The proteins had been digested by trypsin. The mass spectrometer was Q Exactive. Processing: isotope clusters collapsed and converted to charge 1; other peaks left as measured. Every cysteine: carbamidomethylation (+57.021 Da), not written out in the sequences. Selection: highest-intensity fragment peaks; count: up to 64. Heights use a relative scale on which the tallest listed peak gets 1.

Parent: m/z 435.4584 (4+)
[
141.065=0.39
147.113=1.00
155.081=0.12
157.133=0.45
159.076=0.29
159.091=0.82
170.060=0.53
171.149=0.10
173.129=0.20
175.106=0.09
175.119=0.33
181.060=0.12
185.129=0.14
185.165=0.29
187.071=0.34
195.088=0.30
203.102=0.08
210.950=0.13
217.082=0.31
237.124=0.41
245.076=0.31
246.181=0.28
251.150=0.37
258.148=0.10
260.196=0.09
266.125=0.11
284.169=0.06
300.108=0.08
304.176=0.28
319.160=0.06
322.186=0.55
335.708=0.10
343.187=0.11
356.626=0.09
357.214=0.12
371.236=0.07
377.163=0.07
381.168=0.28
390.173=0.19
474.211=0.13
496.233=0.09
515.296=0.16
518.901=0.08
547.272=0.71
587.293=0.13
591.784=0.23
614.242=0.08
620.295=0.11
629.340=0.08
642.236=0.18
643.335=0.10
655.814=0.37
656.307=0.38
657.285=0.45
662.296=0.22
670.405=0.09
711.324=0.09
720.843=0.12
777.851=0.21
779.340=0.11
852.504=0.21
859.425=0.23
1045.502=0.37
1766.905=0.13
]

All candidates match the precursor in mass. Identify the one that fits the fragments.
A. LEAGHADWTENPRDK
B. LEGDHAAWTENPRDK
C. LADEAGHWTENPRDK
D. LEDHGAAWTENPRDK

C. Matched b and y ions: 6 for A, 6 for B, 12 for C and 6 for D.

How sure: 0.99
Fragment ions:
y1: 147.113
y4: 515.296
y4++: 258.148
y5: 629.340
y7: 859.425
y8: 1045.502
y9++: 591.784
y10++: 620.295
y11++: 655.814
y13++: 777.851
y13+++: 518.901
b2: 185.129
y12-H2O++: 711.324
a2: 157.133
int AGH: 266.125
int GHW: 381.168
immonium W: 159.091